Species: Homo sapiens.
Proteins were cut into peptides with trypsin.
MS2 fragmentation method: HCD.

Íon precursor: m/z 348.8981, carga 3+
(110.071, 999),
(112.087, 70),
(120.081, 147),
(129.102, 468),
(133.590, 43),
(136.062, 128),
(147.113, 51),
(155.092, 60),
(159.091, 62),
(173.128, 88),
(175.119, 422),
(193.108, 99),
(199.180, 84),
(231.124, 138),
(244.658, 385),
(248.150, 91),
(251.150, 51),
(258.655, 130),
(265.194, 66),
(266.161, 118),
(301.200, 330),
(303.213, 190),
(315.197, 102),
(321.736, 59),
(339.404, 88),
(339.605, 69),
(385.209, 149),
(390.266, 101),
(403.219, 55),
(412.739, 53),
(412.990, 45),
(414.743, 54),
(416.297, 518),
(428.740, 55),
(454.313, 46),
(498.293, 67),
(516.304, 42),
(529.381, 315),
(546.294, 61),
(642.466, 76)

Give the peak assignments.
110.071,Imm-H
112.087,Imm-R-17
175.119,y1
193.108,b3-18^2+
248.150,b2-18
251.150,internal HL
258.655,b4^2+
265.194,y4^2+
266.161,b2
303.213,y2
315.197,b5^2+
321.736,y5^2+
385.209,b3-18
390.266,y6^2+
403.219,b3
416.297,y3
454.313,y7^2+
498.293,b4-18
516.304,b4
529.381,y4
642.466,y5

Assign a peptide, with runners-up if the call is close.
* HKHLLIKR (99%)

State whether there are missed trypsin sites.
2 found, after K2 and K7.

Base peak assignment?
m/z 110.071 corresponds to Imm-H, i.e. the immonium ion of histidine.

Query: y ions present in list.
y1, y2, y3, y4, y5, y6 and y7.